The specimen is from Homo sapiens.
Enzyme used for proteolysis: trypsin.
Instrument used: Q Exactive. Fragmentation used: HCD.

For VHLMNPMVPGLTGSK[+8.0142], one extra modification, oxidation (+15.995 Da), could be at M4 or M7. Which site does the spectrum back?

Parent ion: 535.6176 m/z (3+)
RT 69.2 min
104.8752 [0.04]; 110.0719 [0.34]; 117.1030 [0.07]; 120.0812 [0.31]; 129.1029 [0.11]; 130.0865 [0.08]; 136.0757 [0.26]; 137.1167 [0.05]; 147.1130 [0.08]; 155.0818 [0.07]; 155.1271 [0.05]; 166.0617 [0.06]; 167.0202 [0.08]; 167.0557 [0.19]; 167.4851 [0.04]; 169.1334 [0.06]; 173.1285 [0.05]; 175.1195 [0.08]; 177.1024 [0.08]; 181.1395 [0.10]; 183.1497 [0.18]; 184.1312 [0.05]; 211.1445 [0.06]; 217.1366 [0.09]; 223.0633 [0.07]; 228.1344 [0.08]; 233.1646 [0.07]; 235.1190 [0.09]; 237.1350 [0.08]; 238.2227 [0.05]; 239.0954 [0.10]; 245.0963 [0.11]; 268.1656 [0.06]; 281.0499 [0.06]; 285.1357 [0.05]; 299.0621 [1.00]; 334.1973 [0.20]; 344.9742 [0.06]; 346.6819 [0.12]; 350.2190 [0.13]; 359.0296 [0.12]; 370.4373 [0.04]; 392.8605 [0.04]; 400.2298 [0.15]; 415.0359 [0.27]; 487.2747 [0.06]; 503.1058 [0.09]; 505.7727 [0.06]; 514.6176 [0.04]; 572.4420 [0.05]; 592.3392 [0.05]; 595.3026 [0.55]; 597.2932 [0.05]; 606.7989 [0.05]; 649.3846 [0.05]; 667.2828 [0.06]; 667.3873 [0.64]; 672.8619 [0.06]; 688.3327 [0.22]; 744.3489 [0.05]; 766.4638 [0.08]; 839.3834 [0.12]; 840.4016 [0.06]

The site is M7: VHLMNPM[+15.9949]VPGLTGSK[+8.0142]. The ion evidence from b6++ at 346.6819, y10++ at 505.7727 and b5 at 595.3026 matches a modified M7 and not a modification on M4.

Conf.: confident, 99%
Ions assigned: 667.3873 (y7), 595.3026 (b5), 110.0719 (imm. H), 334.1973 (y7++), 400.2298 (y4), 350.2190 (b3), 839.3834 (b7), 346.6819 (b6++), 237.1350 (b2), 505.7727 (y10++), 268.1656 (int PGL), 155.1271 (y1), 137.1167 (y1-H2O)